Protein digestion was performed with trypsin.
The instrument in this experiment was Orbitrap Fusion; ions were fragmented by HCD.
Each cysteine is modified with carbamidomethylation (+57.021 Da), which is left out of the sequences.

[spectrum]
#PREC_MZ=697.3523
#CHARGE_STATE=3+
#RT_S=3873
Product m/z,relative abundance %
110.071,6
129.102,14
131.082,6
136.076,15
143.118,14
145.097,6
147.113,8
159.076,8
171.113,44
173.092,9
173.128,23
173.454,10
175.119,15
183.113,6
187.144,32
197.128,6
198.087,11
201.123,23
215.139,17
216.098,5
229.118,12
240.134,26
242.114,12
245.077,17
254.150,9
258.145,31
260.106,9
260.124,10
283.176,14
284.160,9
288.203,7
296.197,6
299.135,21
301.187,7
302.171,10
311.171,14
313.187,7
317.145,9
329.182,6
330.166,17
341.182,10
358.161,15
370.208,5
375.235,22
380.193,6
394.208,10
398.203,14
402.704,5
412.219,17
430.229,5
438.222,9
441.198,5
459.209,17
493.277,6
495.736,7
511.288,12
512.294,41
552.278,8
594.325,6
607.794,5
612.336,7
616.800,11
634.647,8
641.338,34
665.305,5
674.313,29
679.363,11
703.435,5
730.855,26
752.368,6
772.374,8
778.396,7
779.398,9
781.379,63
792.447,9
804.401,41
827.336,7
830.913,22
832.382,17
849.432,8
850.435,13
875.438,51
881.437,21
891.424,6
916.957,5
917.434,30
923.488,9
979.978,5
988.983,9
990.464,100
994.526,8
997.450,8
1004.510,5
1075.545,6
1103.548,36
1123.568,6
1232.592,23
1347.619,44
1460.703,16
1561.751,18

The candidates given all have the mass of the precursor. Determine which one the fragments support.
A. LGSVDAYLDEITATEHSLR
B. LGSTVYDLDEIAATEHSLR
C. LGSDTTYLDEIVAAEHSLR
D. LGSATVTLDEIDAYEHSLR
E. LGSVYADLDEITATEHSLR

Candidate D, LGSATVTLDEIDAYEHSLR. b and y ion matches: 9 for A, 10 for B, 9 for C, 29 for D and 9 for E.

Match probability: 99%
Ion assignments: 990.464: y8, 781.379: y13++, 875.438: y7, 1347.619: y11, 171.113: b2, 804.401: y6, 512.294: y4, 1103.548: y9, 641.338: y5, 187.144: int TL-CO, 258.145: b3, 674.313: y11++, 730.855: y12++, 240.134: b3-H2O, 173.128: int TV-CO, 201.123: int TV, 1232.592: y10, 375.235: y3, 830.913: y14++, 881.437: y15++, 1561.751: y13, 330.166: int TLD, 245.077: int DE, 459.209: int TLDE, 215.139: int TL, 412.219: b5-H2O, 1460.703: y12, 175.119: y1, 358.161: int LDE, 136.076: Y immonium, 143.118: a2, 311.171: b4-H2O, 242.114: int SAT-H2O, 511.288: b6-H2O, 229.118: int LD, 616.800: y10++, 198.087: int GSA-H2O, 260.124: int SAT, 302.171: int TVT, 988.983: y18++, 438.222: y7++, 317.145: int GSAT, 173.092: int AT, 284.160: int TVT-H2O, 552.278: y9++, 159.076: int SA, 772.374: y13-H2O++, 495.736: y8++, 288.203: y2, 612.336: b7-H2O, 301.187: a4, 131.082: int SA-CO, 145.097: int AT-CO, 183.113: int TV-H2O, 197.128: int TL-H2O, 110.071: H immonium, 329.182: b4, 979.978: y18-H2O++, 607.794: y10-H2O++, 916.957: y16++, 430.229: b5, 402.704: y6++, 665.305: y11-H2O++, 216.098: int GSA